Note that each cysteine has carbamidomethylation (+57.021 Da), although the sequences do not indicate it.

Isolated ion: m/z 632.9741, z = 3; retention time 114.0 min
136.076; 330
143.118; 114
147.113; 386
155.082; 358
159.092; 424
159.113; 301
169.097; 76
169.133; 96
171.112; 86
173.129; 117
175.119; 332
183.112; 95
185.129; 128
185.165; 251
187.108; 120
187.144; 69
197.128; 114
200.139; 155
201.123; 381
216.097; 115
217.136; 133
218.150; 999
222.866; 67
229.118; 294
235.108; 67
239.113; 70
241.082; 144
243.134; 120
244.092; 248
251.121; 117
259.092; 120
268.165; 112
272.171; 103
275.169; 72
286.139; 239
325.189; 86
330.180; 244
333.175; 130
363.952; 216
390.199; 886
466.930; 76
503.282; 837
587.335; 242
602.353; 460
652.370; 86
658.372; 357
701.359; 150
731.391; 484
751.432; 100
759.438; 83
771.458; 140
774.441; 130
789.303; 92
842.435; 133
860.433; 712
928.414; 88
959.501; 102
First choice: ISFMWDSAVEEVLGDAK - 99%
Modifications: none
Calculated mass: 1895.8975 Da
Share of listed intensity explained: 61%
Cleavages seen: 10 of 16
Protein: Thioredoxin reductase (trxB, Q1DAY1)
Protein's organism: Myxococcus xanthus
Neutral mass: 1895.900 Da
Order not shown by the fragments: I1-S2, F3-A8
Explained peaks: 143.118 [AV-CO internal] | 147.113 [y1] | 159.092 [imm. W] | 171.112 [AV internal] | 173.129 [a2] | 183.112 [b2-H2O] | 200.139 [y2-H2O] | 201.123 [b2] | 218.150 [y2] | 229.118 [VE internal] | 235.108 [SF internal] | 241.082 [EE-H2O internal] | 244.092 [GDA internal] | 259.092 [EE internal] | 286.139 [LGD internal] | 330.180 [b3-H2O] | 333.175 [y3] | 390.199 [y4] | 503.282 [y5] | 602.353 [y6] | 731.391 [y7] | 842.435 [y8-H2O] | 860.433 [y8] | 959.501 [y9]

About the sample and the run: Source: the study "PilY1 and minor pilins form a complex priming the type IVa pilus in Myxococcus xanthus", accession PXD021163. The sample analysed here came from Myxococcus xanthus DK 1622. Experimental condition: strain: DK1622 derivative. Protease: trypsin. MS used: Q Exactive.